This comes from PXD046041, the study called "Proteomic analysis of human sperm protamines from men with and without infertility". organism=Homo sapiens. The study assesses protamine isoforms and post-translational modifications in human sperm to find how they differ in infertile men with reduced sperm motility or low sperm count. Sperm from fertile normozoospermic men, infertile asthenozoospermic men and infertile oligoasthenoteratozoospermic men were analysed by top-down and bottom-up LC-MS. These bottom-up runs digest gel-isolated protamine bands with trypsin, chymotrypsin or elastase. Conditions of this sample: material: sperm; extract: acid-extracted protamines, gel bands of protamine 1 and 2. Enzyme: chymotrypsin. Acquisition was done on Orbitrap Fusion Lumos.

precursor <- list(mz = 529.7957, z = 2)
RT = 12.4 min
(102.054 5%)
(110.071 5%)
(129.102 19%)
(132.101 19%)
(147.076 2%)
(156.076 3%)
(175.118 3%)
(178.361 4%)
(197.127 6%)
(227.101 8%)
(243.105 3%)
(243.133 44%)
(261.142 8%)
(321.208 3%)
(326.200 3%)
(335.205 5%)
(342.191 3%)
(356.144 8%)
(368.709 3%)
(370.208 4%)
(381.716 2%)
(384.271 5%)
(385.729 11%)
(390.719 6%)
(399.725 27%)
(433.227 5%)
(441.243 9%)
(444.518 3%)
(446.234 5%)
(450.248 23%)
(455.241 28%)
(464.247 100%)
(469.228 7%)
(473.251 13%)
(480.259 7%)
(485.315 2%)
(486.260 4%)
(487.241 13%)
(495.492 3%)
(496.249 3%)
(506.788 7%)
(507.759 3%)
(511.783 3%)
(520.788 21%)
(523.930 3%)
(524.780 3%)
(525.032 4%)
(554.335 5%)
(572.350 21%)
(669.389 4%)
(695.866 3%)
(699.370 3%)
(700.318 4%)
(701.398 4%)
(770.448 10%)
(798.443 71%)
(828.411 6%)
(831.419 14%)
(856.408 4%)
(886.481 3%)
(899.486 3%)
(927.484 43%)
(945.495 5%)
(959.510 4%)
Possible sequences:
1) VKRTSPEEL (confidence 0.99)
Chemical formula: C45H79N13O16
Intensity explained: 71%
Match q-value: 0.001
Observed mass: 1057.577 Da
Order taken from the database: none
Interpreted peaks: 102.054 E immonium; 132.101 y1; 227.101 int(PE); 243.133 y2-H2O; 261.142 y2; 326.200 b6-H2O++; 335.205 b6++; 356.144 int(PEE); 384.271 b3; 390.719 b7-H2O++; 399.725 b7++; 455.241 b8-H2O++; 464.247 b8++; 469.228 y4-H2O; 480.259 y8++; 485.315 b4; 487.241 y4; 520.788 precursor-H2O++; 554.335 b5-H2O; 572.350 b5; 770.448 a7; 798.443 b7; 831.419 y7; 899.486 a8; 927.484 b8; 959.510 y8